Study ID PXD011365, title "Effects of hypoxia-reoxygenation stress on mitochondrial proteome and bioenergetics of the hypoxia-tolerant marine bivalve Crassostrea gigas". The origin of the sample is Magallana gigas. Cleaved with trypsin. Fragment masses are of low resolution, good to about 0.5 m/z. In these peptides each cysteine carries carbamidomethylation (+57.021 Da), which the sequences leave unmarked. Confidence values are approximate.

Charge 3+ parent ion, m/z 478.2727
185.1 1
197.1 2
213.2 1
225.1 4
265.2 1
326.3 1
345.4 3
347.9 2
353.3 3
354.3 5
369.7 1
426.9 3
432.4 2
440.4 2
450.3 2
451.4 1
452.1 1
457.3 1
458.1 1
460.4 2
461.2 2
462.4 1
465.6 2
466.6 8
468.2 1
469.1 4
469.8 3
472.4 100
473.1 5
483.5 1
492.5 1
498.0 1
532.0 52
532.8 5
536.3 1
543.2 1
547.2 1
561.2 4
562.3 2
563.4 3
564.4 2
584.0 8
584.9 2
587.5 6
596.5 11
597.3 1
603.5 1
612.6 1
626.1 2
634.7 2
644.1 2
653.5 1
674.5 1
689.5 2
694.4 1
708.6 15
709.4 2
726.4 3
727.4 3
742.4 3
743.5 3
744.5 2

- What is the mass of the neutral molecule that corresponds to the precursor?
  (m/z − 1.00728) × 3 = 1431.796 Da.

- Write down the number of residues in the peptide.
  Length: 12 residues.

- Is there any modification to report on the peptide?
  No, none to report.

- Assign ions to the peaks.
  561.2 y5 | 345.4 y6^2 +K | 426.9 y7^2 +Y | 532.0 y9^2 +PI | 596.5 y10^2 +E | 450.3 b4-H2O | 563.4 b5-H2O | 726.4 b6-H2O | 472.4 parent-H2O^3

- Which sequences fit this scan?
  {"QLEPIYKELATK": "99%"}

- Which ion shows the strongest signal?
  The peak at m/z 472.4 is assigned to parent-H2O^3, which represents the whole peptide after loss of water.